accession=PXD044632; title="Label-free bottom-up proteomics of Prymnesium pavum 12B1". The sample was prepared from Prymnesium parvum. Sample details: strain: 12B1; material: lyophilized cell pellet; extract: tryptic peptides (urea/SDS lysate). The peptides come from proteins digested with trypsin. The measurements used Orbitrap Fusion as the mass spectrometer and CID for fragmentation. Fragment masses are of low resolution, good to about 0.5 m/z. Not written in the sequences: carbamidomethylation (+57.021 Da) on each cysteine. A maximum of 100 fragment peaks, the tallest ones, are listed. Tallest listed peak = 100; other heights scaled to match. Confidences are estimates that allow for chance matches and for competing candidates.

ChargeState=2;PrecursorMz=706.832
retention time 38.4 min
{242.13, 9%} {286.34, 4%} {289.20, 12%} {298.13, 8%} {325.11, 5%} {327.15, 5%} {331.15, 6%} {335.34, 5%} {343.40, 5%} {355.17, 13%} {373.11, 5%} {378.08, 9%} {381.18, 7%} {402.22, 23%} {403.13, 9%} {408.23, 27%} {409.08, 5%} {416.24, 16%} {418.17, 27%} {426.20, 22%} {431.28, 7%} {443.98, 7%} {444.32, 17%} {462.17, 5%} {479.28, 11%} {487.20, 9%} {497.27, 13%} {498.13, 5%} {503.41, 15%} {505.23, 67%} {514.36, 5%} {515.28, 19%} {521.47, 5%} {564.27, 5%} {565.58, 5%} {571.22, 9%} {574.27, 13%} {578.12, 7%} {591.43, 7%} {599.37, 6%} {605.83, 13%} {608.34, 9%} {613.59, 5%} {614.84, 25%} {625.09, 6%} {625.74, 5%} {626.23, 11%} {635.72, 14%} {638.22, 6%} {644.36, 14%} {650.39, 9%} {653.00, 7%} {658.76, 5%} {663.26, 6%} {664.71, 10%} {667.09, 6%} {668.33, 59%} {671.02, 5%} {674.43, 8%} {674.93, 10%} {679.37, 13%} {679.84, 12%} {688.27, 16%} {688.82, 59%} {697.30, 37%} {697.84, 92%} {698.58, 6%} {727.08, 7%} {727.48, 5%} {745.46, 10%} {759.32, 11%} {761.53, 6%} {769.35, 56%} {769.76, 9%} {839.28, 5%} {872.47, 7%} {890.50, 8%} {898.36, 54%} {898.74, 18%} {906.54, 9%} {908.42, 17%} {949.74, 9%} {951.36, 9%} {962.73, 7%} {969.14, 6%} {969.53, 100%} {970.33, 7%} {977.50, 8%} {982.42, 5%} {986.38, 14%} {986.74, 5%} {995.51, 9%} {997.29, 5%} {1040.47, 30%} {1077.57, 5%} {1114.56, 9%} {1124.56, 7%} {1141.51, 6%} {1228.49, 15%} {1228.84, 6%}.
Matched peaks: y3 (289.20), y4 (418.17), y5 (505.23), y6 (668.33), y7 (769.35), y8 (898.36), y9 (969.53), y10 (1040.47), y11 (1141.51), y11^2 (571.22), y12 (1228.49), y12^2 (614.84), b4 (373.11), b5 (444.32), b6 (515.28), b7 (644.36), b8 (745.46), b9 (908.42), b10 (995.51), b11 (1124.56), b4-H2O (355.17), b5-H2O (426.20), b6-H2O (497.27), b7-H2O (626.23), b9-H2O (890.50), b10-H2O (977.50), a5 (416.24), y5-H2O or a6 (487.20), y13^2 or y6-H2O (650.39), precursor-H2O^2 (697.84), b6-H2O M+1 (498.13), y9 M+1 (970.33)
Call: LASTAAETYSEGGR
Confidence: 99%
Molecular formula: C58H93N17O24; Monoisotopic mass: 1411.6579 Da; Bonds covered: 10 of 13; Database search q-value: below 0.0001; From protein: Protein TEX261 (AB1Y20_021494, A0AB34JLP9); Location: 156-169; Organism: Prymnesium parvum; Precursor neutral mass: 1411.649 Da